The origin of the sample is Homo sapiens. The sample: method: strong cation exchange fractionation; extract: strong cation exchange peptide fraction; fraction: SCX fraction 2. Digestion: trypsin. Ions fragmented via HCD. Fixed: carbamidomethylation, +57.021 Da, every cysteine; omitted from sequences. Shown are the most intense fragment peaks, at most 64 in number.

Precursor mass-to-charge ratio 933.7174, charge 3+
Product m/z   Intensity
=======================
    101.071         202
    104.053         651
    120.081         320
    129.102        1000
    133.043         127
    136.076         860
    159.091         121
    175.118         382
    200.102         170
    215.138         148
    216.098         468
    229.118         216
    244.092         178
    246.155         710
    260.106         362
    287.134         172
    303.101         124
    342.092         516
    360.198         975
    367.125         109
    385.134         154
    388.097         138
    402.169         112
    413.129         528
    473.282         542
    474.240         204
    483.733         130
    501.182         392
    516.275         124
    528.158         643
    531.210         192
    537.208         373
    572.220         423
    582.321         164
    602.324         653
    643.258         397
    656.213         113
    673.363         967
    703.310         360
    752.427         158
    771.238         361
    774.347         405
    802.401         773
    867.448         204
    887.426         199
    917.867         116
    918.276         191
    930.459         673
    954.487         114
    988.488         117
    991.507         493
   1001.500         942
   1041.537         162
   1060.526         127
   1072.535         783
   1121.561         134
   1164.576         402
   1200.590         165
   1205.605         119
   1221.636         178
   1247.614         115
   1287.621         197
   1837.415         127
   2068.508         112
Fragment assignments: y1 +R at 175.118, y2 +A at 246.155, y3 +N at 360.198, y4 +I at 473.282, y5 +E at 602.324, y6 +A at 673.363, y7 +E at 802.401, y8 +Q at 930.459, y9 +A at 1001.500, y10 +A at 1072.535, y11 +Q at 1200.590, y12 +S at 1287.621, b3-H2O at 342.092, b4-H2O at 413.129, b5-H2O at 528.158, b6-H2O at 656.213, b7-H2O at 771.238, internal QA at 200.102, internal SQ at 216.098, internal DQ at 244.092, internal MAG at 260.106, internal ASQ at 287.134, Imm-Q at 101.071, Imm-M at 104.053
Ranked matches:
- Q[Deamidated]DDADQDMMMAGMASQAAQEAEINAR [40%]
- QDDADQDMMMAGMASQAAQEAEINAR at M+1 [25%]
- QDDADQ[Deamidated]DMMMAGMASQAAQEAEINAR [20%]
From protein: Laminin subunit gamma-1 (LAMC1, P11047)
Position in protein: 1479-1504
Observed mass: 2798.130 Da